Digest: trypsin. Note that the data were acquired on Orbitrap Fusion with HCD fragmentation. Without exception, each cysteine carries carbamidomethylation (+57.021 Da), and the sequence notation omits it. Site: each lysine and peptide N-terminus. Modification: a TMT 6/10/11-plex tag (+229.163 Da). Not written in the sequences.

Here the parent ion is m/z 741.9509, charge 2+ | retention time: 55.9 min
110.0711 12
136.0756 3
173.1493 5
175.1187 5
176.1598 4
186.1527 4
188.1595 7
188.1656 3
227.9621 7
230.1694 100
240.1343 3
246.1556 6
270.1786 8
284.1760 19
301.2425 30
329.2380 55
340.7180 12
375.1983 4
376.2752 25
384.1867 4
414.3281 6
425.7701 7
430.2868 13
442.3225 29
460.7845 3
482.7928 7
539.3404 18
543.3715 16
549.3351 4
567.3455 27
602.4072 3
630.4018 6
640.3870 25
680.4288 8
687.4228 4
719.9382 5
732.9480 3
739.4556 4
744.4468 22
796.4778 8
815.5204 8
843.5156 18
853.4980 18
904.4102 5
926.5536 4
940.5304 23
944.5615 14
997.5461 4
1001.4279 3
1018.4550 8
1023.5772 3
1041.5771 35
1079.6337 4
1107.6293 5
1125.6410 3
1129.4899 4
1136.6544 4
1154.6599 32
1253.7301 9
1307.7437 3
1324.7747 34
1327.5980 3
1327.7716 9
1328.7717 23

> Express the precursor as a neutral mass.
It comes to 1481.887 Da, via (m/z − 1.00728) × 2.

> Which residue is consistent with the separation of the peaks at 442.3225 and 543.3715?
It works out to 101.0490, which fits threonine (T) (residue mass 101.0477).

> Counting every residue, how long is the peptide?
Its length is 10 residues.

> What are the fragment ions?
136.0756: imm(Y); 230.1694: tag ion; 301.2425: a1; 329.2380: b1; 376.2752: y1; 414.3281: a2; 442.3225: b2; 539.3404: y2; 543.3715: b3; 602.4072: a4; 630.4018: b4; 640.3870: y3; 687.4228: b5; 732.9480: prec-H2O^2+; 739.4556: y4; 744.4468: b6; 796.4778: y5; 815.5204: a7; 843.5156: b7; 853.4980: y6; 926.5536: b8-H2O; 940.5304: y7; 944.5615: b8; 1023.5772: y8-H2O; 1041.5771: y8; 1079.6337: a9; 1107.6293: b9; 1136.6544: y9-H2O; 1154.6599: y9

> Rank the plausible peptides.
VITSGGVTYK (confidence 99%)

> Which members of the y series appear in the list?
y1, y2, y3, y4, y5, y6, y7, y8 and y9.